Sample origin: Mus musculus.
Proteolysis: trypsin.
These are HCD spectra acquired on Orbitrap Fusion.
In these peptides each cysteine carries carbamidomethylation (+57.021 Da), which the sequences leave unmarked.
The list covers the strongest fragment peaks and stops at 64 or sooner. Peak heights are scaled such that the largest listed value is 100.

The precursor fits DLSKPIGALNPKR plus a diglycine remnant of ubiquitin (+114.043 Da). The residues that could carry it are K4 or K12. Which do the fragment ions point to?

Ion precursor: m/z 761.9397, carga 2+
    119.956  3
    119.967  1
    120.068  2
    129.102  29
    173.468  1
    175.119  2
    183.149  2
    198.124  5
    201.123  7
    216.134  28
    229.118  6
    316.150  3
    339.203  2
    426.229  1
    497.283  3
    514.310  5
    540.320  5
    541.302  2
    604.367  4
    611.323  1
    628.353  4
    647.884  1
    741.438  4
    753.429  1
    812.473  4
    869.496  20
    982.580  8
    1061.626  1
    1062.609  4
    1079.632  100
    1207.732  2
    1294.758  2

Evidence: y7 at 869.496, y8 at 982.580 and y9 at 1079.632. Fits K12. Does not fit K4. The modification is placed on K12, which gives DLSKPIGALNPK[GG]R.

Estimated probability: 99%
Assigned peaks: 175.119 = y1, 198.124 = internal SK-H2O, 201.123 = a2, 216.134 = internal SK, 229.118 = b2, 316.150 = b3, 339.203 = internal PIGA, 497.283 = y3-NH3, 514.310 = y3, 540.320 = y9++, 541.302 = b5, 604.367 = y10++, 611.323 = y4-NH3, 628.353 = y4, 647.884 = y11++, 741.438 = y5, 753.429 = precursor-NH3++, 812.473 = y6, 869.496 = y7, 982.580 = y8, 1062.609 = y9-NH3, 1079.632 = y9, 1207.732 = y10, 1294.758 = y11